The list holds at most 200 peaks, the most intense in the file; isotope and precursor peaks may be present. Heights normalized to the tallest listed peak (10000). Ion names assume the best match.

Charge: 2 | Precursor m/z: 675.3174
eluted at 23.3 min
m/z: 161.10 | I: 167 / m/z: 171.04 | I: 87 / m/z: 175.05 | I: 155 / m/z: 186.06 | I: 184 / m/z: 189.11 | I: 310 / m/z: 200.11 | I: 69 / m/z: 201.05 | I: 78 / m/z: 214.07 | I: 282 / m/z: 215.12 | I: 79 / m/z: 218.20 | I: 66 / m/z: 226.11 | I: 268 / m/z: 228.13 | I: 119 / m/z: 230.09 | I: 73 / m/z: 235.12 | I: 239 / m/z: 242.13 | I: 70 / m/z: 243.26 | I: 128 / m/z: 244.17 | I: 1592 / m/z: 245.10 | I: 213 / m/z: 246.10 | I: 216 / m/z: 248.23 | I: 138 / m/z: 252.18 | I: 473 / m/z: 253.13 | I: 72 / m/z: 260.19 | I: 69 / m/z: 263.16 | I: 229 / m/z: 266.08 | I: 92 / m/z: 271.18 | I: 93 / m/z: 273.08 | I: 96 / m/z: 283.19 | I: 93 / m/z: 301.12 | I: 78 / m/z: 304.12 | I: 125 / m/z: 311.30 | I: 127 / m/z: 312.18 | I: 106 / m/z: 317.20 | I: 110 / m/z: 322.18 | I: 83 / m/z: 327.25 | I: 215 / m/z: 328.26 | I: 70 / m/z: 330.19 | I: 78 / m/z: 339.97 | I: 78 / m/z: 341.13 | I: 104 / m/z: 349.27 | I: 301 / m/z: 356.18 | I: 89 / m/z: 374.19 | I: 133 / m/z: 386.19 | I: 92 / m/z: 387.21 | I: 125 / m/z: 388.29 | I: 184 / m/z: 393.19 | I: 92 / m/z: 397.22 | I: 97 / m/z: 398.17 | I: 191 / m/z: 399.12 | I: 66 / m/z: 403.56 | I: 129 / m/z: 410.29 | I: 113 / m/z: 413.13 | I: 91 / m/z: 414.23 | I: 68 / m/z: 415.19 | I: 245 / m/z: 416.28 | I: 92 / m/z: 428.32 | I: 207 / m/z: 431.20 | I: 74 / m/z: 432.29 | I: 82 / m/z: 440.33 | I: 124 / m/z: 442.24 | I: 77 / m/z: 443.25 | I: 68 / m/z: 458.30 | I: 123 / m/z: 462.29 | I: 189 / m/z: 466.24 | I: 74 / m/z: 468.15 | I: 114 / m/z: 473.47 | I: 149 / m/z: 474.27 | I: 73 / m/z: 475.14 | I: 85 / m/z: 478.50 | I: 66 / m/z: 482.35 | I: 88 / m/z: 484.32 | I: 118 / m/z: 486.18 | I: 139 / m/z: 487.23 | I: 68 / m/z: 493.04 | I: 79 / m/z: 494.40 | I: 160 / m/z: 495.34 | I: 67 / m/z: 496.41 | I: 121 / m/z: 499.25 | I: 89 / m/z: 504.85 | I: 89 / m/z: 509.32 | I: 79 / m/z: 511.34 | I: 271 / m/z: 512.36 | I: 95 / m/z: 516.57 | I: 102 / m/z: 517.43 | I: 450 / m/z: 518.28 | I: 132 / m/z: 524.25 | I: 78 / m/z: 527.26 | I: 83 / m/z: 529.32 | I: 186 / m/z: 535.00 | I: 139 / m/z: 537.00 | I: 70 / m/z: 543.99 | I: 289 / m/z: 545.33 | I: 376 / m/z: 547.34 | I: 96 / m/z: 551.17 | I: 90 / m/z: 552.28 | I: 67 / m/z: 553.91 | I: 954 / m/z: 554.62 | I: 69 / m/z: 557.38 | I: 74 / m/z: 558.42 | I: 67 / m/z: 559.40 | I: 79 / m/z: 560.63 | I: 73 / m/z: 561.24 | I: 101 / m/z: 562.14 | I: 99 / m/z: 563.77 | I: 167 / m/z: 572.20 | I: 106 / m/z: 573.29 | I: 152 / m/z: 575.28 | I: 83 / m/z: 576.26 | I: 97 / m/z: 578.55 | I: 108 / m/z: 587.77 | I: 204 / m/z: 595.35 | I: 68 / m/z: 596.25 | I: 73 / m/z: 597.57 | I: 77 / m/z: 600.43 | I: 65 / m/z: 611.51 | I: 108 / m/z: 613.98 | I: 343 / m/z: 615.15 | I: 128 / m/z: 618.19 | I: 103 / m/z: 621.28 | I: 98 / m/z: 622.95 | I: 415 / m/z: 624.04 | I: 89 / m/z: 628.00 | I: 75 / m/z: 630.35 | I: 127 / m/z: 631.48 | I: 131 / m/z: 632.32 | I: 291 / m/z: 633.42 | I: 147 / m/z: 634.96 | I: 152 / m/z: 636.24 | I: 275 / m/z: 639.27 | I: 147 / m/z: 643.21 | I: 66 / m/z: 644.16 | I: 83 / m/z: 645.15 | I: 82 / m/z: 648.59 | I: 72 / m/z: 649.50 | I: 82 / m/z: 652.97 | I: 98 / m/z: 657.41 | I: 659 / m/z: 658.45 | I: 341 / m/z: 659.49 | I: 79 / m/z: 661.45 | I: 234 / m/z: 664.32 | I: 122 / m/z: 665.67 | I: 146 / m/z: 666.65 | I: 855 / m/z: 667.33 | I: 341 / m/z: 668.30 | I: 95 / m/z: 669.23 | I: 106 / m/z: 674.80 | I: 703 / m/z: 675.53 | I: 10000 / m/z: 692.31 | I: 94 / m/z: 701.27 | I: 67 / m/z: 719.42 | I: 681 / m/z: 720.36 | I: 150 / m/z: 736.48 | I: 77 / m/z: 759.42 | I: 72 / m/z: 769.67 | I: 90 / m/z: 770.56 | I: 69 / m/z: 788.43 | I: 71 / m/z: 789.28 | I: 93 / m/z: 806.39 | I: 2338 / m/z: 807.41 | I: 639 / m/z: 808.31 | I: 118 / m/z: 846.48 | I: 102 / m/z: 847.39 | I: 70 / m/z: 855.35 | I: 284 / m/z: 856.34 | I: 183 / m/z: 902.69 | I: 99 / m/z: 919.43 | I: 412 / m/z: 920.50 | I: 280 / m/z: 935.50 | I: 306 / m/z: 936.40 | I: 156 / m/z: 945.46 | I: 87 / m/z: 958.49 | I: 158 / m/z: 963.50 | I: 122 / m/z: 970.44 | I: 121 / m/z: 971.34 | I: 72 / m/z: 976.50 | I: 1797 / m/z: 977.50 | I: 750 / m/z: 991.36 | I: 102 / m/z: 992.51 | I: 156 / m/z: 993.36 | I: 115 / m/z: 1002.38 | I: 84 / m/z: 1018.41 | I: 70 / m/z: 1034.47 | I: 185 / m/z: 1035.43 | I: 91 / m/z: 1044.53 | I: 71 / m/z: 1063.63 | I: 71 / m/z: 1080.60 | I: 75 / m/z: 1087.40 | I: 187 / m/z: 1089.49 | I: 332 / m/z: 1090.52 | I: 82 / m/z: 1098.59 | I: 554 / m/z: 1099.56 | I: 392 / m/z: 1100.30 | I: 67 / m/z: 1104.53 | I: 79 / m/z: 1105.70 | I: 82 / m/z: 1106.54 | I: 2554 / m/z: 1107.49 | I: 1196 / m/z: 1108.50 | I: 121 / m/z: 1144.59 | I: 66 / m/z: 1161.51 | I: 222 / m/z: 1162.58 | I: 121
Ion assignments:
175.05  y1+ +R
317.20  y3+ +AA
388.29  y4+ +A
517.43  y5+ +E
632.32  y6+ +D
719.42  y7+ +S
806.39  y8+ +S
919.43  y9+ +L
976.50  y10+ +G
1161.51  y12+ +GQ
189.11  b2+ +TS
374.19  b4+ +GQ
431.20  b5+ +G
958.49  y10-H2O+
356.18  b4-H2O+
527.26  b6-NH3+
161.10  a2+
666.65  precursor-H2O++
518.28  y5+ iso1
633.42  y6+ iso1
720.36  y7+ iso1
807.41  y8+ iso1
920.50  y9+ iso1
977.50  y10+ iso1
1162.58  y12+ iso1
Best candidate: TSGQGLSSDEAAAR
Reliability: 99%
Modifications: none; Matched intensity: 21%; Bond coverage: 10 of 13

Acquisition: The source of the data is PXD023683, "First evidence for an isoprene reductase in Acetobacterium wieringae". Experimental condition: organism: enrichment culture (Acetobacterium wieringae and Comamonas sp.); material: cells; medium: H2/bicarbonate minimal medium; treatment: no isoprene; time: 10 days. The proteins underwent trypsin digestion. Which instrument and fragmentation? Orbitrap Fusion Lumos and HCD. The fragment scans are low resolution (about ±0.5 m/z).